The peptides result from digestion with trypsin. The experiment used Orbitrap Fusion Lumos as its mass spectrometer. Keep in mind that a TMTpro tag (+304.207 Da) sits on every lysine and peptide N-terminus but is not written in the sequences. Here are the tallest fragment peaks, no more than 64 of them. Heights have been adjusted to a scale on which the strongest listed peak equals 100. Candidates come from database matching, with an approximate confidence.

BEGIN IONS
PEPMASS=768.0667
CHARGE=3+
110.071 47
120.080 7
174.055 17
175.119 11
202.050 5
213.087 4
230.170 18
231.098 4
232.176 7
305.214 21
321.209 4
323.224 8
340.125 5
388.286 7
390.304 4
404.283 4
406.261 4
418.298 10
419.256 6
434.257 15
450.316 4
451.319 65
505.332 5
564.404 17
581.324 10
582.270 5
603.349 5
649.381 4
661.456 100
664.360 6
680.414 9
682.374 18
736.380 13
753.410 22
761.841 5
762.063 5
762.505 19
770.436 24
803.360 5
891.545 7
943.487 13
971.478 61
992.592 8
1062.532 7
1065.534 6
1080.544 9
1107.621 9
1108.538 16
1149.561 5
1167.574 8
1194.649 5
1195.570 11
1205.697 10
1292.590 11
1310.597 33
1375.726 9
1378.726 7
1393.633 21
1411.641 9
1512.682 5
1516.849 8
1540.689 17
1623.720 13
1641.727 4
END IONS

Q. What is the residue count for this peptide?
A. Peptide length = 14 residues.

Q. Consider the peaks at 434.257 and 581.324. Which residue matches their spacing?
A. Between the peaks lies a gap of 147.067, matching phenylalanine (F), for which the residue mass is 147.068.

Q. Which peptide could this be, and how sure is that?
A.
1) EFTAW(diox)HSDTETPLK - probable, 90%

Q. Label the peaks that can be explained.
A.
451.319,y1
564.404,y2
661.456,y3
762.505,y4
891.545,y5
992.592,y6
1107.621,y7
1194.649,y8
434.257,b1
581.324,b2
682.374,b3
753.410,b4
971.478,b5
1108.538,b6
1195.570,b7
1310.597,b8
1411.641,b9
1540.689,b10
1641.727,b11
664.360,b3-H2O
1292.590,b8-H2O
1393.633,b9-H2O
761.841,b10-H2O^2
1623.720,b11-H2O
406.261,a1
943.487,a5
1080.544,a6
1167.574,a7
1512.682,a10
762.063,precursor-H2O^3
213.087,internal-TE-H2O
231.098,internal-TE
340.125,internal-HSD
110.071,H immonium
120.080,F immonium
305.214,whole tag

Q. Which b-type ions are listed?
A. b1, b2, b3, b4, b5, b6, b7, b8, b9, b10 and b11.